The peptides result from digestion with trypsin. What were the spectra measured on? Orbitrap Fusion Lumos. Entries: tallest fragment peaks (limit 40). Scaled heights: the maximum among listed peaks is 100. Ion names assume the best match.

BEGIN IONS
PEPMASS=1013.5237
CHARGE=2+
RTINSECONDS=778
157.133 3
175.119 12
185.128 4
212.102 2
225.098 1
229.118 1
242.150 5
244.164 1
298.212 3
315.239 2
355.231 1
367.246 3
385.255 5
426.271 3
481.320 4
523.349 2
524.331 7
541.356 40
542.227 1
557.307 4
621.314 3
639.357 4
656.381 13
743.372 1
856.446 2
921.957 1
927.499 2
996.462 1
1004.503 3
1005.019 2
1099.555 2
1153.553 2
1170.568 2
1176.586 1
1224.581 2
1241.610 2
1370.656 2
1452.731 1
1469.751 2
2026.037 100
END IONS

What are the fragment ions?
y1 (175.119) | y4 (541.356) | y10 (1099.555) | y11 (1170.568) | y12 (1241.610) | y12(2+) (621.314) | y14 (1469.751) | b2 (185.128) | b3 (298.212) | b4 (426.271) | b5 (557.307) | b6 (656.381) | b8 (856.446) | b9 (927.499) | b14 (1370.656) | y4-NH3 (524.331) | y11-NH3 (1153.553) | y12-NH3 (1224.581) | y14-NH3 (1452.731) | b6-NH3 (639.357) | a2 (157.133) | parent-H2O(2+) (1004.503) | parent-NH3(2+) (1005.019) | parent (2026.037) | int VE (229.118) | int LQ (242.150) | int LLQ (355.231) | int PLR (367.246)

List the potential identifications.
1. ALLQMVEAAGAAEDDPLRR (very strong)

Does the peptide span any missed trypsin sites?
No cut occurred after R18, so the count is 1.

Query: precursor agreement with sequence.
theoretical_mz=1013.5229; error=+0.8 ppm.

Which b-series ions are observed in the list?
b2, b3, b4, b5, b6, b8, b9 and b14.

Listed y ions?
y1, y4, y10, y11, y12 and y14.